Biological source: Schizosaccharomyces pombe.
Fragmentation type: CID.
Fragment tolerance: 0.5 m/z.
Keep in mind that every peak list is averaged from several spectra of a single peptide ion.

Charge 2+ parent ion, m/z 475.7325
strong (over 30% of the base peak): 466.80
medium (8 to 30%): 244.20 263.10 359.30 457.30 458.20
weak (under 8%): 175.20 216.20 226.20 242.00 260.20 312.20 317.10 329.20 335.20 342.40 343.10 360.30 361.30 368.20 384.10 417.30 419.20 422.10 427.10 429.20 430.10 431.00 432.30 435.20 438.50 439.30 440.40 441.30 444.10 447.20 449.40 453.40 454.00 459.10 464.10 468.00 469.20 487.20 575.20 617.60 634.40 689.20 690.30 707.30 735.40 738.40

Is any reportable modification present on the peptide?
No.

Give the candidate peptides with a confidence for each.
QSTFQDPK, 99%

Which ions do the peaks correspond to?
244.20,y(2)
359.30,y(3)
360.30,y(3) isotope
447.20,b(4)-NH3
466.80,parent-H2O 2+
487.20,y(4)
575.20,b(5)-NH3
634.40,y(5)
689.20,b(6)-H2O
707.30,b(6)

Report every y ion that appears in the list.
y2, y3, y4 and y5.

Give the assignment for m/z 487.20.
The ion at m/z 487.20 is y(4), corresponding to the last 4 residues (QDPK), charge 1+.

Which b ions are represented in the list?
b6.